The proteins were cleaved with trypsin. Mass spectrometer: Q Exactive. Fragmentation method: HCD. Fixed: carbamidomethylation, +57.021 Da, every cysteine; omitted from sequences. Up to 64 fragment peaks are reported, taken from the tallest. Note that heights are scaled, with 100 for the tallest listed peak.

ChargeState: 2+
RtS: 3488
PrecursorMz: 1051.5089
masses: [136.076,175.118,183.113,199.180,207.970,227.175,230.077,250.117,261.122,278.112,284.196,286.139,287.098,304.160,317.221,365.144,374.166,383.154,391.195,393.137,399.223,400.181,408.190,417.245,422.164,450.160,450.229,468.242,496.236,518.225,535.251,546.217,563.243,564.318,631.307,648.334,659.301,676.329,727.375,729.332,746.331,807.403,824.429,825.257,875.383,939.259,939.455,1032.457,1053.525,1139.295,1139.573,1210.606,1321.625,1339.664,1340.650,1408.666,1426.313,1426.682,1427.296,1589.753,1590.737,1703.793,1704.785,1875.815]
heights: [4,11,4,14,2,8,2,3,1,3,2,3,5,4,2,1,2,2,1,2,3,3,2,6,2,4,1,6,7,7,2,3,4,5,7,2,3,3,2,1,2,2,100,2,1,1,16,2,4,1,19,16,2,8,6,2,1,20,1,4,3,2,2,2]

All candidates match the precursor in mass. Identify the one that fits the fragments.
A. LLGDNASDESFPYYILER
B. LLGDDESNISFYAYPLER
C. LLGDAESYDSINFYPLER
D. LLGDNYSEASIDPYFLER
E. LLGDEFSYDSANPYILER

The answer is LLGDNYSEASIDPYFLER, option D. Count the b and y ions that match: 9 for A, 8 for B, 9 for C, 16 for D and 9 for E.

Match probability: 0.99
Identified fragments:
824.429  y6
1426.682  y12
1139.573  y9
1210.606  y10
939.455  y7
199.180  a2
175.118  y1
227.175  b2
496.236  b5-NH3
417.245  y3
287.098  internal-GDN
564.318  y4
1589.753  y13
136.076  Imm-Y
450.160  internal-GDNY
304.160  y2
659.301  b6-NH3
250.117  internal-NY-CO
286.139  internal-LGD
400.181  internal-LGDN
676.329  b6
399.223  b4
278.112  internal-NY
1704.785  y14 13C
408.190  internal-PYF
807.403  y6-NH3
648.334  a6
1408.666  y12-H2O
284.196  b3
727.375  y5
1703.793  y14
230.077  internal-DN
393.137  internal-DNY
746.331  b7-NH3
1032.457  b10-H2O
875.383  b8-NH3
261.122  internal-PY
365.144  internal-NYS